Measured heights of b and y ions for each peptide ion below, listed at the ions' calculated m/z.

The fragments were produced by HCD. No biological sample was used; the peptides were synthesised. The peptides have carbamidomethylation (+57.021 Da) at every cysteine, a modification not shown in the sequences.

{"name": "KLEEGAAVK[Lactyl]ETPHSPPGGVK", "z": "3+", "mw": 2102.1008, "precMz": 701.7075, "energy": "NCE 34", "productMz": [147.11,242.19,371.23,389.71,500.27,554.33,641.36,798.44,875.47,976.52,1105.56,1305.68], "h": [557,154,318,155,124,1000,480,247,625,192,254,431], "annotation": ["y1","b2","b3","y8 2+","b4","y6","y7","b8","y9","y10","y11","y12"]}

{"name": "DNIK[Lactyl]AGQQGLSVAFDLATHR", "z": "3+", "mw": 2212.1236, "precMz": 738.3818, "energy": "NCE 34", "productMz": [175.12,230.08,312.18,343.16,413.23,484.26,597.35,712.37,800.42,835.93,859.44,930.48,935.99,1029.55,1116.58,1229.66,1286.69,1414.74], "h": [354,1000,83,155,135,164,265,258,92,127,327,724,148,275,680,137,395,59], "annotation": ["y1","b2","y2","b3","y3","y4","y5","y6","y15 2+","y16 2+","y7","y8","y17 2+","y9","y10","y11","y12","y13"]}

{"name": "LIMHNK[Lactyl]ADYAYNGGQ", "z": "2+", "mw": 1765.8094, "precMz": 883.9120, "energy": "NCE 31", "productMz": [147.08,204.10,227.18,261.12,358.22,375.16,440.74,495.27,498.25,538.23,579.78,609.32,615.30,696.83,705.31,772.33,782.37,809.43,880.47,995.50,1158.56,1229.60,1272.55,1392.66,1506.70,1620.75], "h": [1000,406,76,326,6,435,4,76,36,79,67,139,69,17,8,3,88,267,123,456,237,329,5,73,60,5], "annotation": ["y1","y2","b2","y3","b3","y4","b7 2+","b4","b8 2+","y5","b9 2+","b5","b10 2+","b11 2+","y12 2+","y7","b13 2+","b6","b7","b8","b9","b10","y11","b11","b12","b14"]}

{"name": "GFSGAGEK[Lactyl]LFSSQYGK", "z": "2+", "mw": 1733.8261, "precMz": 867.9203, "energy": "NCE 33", "productMz": [147.11,204.13,205.10,349.15,367.20,420.19,495.26,582.29,669.32,816.39,929.47], "h": [605,1000,179,140,328,220,137,128,315,432,149], "annotation": ["y1","y2","b2","b4","y3","b5","y4","y5","y6","y7","y8"]}

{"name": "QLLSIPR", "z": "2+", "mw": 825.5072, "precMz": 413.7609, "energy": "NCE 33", "productMz": [175.12,236.65,242.15,272.17,293.19,355.23,442.27,472.29,585.37], "h": [94,16,204,337,8,13,15,239,1000], "annotation": ["y1","y4 2+","b2","y2","y5 2+","b3","b4","y4","y5"]}

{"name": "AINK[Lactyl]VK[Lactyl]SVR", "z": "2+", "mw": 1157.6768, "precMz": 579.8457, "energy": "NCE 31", "productMz": [175.12,185.13,274.19,299.17,361.22,487.79,499.29,561.34,598.36,660.40,860.52,885.50,974.56], "h": [574,1000,164,123,445,241,246,846,81,634,429,40,751], "annotation": ["y1","b2","y2","b3","y3","y7 2+","b4","y4","b5","y5","y6","b7","y7"]}

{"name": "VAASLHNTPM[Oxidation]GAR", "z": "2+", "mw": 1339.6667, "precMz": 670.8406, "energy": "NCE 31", "productMz": [171.11,175.12,242.15,246.16,290.17,303.18,329.18,347.19,381.68,442.27,450.21,450.21,506.75,547.27,548.27,550.27,579.32,585.79,621.31,648.31,693.37,762.36,794.42,891.47,899.42,1012.50,1099.53,1170.57], "h": [328,975,152,23,165,53,1000,10,40,126,322,322,13,233,65,80,137,187,125,204,62,364,102,17,400,86,17,58], "annotation": ["b2","y1","b3","y2","b6 2+","y3","b4","b7 2+","y7 2+","b5","y8 2+","y4","y9 2+","y5","b11 2+","y10 2+","b6","y11 2+","y12 2+","y6","b7","y7","b8","b9","y8","y9","y10","y11"]}

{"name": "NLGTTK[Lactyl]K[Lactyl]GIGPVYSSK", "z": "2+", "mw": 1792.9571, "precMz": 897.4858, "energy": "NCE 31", "productMz": [147.11,228.13,234.14,285.16,321.18,386.20,484.24,487.25,583.31,654.36,655.87,680.36,687.37,704.89,737.38,780.92,783.92,850.47,887.48,907.49,944.50,1057.59,1107.60,1114.61,1307.72,1408.77,1509.82,1560.83,1566.84], "h": [242,548,271,233,495,171,620,96,74,115,12,379,78,8,899,19,15,167,78,1000,26,36,401,16,150,173,47,4,132], "annotation": ["y1","b2","y2","b3","y3","b4","y4","b5","y5","y11 2+","b12 2+","y6","b6","y12 2+","y7","b14 2+","y14 2+","y8","b7","y9","b8","b9","y10","b10","y11","y12","y13","b14","y14"]}